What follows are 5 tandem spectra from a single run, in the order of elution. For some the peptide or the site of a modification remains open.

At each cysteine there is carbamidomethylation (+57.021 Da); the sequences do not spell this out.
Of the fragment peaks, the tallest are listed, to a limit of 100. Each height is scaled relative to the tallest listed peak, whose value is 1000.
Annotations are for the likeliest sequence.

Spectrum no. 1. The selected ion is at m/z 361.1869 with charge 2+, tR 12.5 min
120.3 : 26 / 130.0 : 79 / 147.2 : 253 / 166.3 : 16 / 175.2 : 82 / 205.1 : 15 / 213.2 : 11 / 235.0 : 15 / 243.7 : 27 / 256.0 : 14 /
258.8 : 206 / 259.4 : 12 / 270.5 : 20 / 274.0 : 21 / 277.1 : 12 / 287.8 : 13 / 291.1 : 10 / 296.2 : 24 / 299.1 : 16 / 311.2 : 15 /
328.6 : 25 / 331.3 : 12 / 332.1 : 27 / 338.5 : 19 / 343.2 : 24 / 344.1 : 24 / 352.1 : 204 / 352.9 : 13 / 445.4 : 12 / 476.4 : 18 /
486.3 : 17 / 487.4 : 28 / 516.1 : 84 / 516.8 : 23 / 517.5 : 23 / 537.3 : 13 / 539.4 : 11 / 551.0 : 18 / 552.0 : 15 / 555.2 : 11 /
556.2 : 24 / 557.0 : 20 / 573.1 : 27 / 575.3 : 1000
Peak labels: no ion series assigned
Potential peptides: no peptide assigned

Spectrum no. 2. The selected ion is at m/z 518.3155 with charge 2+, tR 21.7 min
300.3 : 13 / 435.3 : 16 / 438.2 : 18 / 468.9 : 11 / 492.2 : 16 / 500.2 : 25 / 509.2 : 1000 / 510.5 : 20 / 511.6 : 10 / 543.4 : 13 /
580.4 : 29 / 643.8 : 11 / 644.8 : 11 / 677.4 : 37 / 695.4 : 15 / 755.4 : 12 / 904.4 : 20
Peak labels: no ion series assigned
Potential peptides: unassigned

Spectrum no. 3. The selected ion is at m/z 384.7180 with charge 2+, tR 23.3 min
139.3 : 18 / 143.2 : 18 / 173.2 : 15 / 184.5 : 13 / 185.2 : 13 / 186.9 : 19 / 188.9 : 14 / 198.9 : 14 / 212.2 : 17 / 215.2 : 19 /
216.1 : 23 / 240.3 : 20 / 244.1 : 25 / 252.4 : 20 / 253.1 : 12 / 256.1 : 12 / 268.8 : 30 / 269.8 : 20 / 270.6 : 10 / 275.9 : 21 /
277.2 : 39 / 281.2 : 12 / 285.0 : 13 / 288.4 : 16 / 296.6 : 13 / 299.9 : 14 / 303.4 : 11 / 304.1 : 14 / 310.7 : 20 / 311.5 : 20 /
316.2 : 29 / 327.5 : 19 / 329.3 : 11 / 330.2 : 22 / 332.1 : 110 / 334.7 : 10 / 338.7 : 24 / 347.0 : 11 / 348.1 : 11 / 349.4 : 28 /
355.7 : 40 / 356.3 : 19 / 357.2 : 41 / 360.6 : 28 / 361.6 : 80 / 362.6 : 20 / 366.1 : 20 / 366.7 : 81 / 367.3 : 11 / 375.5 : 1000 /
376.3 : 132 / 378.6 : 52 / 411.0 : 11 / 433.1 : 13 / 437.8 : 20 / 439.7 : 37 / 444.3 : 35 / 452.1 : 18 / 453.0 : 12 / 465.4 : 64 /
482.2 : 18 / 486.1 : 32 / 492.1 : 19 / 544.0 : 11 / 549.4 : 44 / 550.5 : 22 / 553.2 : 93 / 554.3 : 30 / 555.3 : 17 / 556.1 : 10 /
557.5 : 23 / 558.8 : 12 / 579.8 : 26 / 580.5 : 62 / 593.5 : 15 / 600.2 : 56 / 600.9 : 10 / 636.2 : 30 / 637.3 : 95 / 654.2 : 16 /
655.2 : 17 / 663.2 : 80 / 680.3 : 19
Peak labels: no ion series assigned
Potential peptides: no confident match

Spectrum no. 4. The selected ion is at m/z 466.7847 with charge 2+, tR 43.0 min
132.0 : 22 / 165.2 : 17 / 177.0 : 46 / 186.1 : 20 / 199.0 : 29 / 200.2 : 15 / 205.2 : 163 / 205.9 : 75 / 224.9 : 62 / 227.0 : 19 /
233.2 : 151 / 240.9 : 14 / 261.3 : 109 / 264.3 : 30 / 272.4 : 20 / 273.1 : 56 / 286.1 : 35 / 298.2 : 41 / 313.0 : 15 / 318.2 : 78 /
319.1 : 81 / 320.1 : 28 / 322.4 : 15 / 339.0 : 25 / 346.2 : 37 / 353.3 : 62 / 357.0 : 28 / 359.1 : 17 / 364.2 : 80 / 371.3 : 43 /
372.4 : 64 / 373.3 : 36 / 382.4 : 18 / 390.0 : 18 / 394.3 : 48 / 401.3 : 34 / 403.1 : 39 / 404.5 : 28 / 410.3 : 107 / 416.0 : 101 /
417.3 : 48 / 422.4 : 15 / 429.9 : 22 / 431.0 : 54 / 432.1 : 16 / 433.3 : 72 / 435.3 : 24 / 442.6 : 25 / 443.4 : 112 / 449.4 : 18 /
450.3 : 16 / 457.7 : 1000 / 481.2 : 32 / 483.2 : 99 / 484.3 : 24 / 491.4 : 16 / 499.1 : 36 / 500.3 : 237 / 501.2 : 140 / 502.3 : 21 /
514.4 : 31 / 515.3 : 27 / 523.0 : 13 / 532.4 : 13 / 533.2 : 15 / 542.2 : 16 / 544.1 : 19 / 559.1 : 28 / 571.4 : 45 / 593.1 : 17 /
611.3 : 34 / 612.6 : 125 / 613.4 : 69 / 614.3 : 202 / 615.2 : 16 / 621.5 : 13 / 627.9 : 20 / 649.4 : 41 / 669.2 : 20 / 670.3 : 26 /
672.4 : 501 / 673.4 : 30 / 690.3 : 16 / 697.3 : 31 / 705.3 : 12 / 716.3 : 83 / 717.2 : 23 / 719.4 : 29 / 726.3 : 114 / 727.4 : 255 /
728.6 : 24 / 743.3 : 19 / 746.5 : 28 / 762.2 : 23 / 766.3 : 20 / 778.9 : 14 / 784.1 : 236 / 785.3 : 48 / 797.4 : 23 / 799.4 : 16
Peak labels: 318.2 y3; 672.4 y6; 371.3 b3-H2O; 233.2 a2; 261.3 y2 or b2; 457.7 precursor-H2O 2+; 673.4 y6 M+1
Potential peptides: {"M[Oxidation]LKLLGNK": "toss-up, 50%", "something else": "toss-up, 50%"}

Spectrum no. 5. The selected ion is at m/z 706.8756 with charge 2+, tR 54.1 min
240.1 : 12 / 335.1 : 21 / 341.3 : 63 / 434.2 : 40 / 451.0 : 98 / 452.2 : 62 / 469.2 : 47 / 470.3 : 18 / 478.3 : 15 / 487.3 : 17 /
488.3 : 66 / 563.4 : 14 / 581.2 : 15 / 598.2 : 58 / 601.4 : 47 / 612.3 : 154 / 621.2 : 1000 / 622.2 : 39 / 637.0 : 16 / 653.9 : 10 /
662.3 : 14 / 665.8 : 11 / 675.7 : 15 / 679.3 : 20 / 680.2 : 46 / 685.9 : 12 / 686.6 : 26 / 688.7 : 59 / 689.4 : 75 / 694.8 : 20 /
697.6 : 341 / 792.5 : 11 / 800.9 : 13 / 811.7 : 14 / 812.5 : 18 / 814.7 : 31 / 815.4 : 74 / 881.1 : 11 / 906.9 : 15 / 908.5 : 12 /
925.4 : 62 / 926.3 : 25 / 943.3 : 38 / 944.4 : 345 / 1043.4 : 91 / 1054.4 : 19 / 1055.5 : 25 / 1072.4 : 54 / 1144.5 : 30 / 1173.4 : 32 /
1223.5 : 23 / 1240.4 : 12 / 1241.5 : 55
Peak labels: 686.6 y6; 814.7 y7; 601.4 y10 2+; 469.2 y4-H2O; 925.4 y8-H2O; 1055.5 y9-NH3; 697.6 precursor-H2O 2+
Potential peptides: {"NPEEEQKAKALR": "very likely, 85%", "something else": "long shot, 15%"}
Modifications: none | Intensity explained: 17% | Organism: Homo sapiens | Order taken from the database: N1-P2, K7-R12

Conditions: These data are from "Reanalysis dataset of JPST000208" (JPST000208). Source species: Homo sapiens. SILAC-labelled cell lysates (SW480 light, SW620 heavy) mixed, digested, separated by strong cation exchange fractionation followed by reversed-phase nanoLC-MS/MS with CID on an LTQ Orbitrap Velos. Experimental condition: material: cultured cells; health: colorectal cancer; mixed cell lines: SW480 (non-metastatic) and SW620 (metastatic). Cleaved with trypsin. The mass spectrometer was LTQ Orbitrap Velos. Fragments were measured at unit resolution, so match them within 0.5 m/z.